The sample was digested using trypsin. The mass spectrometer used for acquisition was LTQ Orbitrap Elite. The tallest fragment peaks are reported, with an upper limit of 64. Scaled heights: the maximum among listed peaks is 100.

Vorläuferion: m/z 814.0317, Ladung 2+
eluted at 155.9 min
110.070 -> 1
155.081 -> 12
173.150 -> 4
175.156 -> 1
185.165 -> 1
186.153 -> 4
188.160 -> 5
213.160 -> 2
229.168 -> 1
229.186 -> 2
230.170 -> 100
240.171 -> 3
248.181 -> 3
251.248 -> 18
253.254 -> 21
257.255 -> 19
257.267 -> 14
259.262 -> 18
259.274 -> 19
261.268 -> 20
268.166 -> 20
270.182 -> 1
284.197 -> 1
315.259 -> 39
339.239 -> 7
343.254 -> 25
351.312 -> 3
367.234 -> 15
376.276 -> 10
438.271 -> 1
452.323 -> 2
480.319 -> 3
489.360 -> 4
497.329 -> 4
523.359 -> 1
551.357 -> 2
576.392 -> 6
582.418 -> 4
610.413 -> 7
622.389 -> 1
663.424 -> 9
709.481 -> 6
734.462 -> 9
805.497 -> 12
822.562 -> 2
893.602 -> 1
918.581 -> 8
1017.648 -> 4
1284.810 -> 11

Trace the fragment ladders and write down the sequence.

Precursor m/z 814.0317, charge 2+, neutral mass 1626.049 Da.

y series, C-terminal residue first, counted from water plus a proton (19.018):
y1 376.276: +357.258 = K(+229.16)
y2 489.360: +113.084 = L/I
y3 576.392: +87.032 = S
y4 663.424: +87.032 = S
y5 734.462: +71.038 = A
y6 805.497: +71.035 = A
y7 918.581: +113.084 = L/I
y8 1017.648: +99.067 = V
y(n) 1284.810: +267.162 = unidentified residues
Spacing between the final y ion and MH+: 342.25 = L/I with the terminal +229.16

b-ion ladder, read starting at the N-terminus, from a single proton (1.007):
b1 343.254: +342.247 = L/I with the terminal +229.16
b3 497.329: +154.075 = a gap (could be G + P, in either order)
b4 610.413: +113.084 = L/I
b5 709.481: +99.068 = V
b6 822.562: +113.081 = L/I
b7 893.602: +71.040 = A

What the steps support is (tmt)-L[gap 154.075]LVLAASSLK(tmt); they leave the rest open. Any L could be I.

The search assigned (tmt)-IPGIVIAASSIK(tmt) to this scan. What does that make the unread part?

PG weighs 154.074, for the gap of 154.075.
Whole peptide: calculated 1626.049 Da, measured 1626.049.

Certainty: firm
Ions assigned: 230.170 whole tag, 315.259 a1, 343.254 b1, 268.166 internal PGI, 367.234 internal PGIV, 805.497 y6, 1284.810 y11, 376.276 y1, 734.462 y5, 663.424 y4, 918.581 y7, 610.413 b4, 576.392 y3, 709.481 b5, 489.360 y2, 582.418 a4, 497.329 b3, 1017.648 y8, 480.319 internal PGIVI, 551.357 internal PGIVIA, 822.562 b6, 893.602 b7, 270.182 internal GIV, 284.197 internal VIA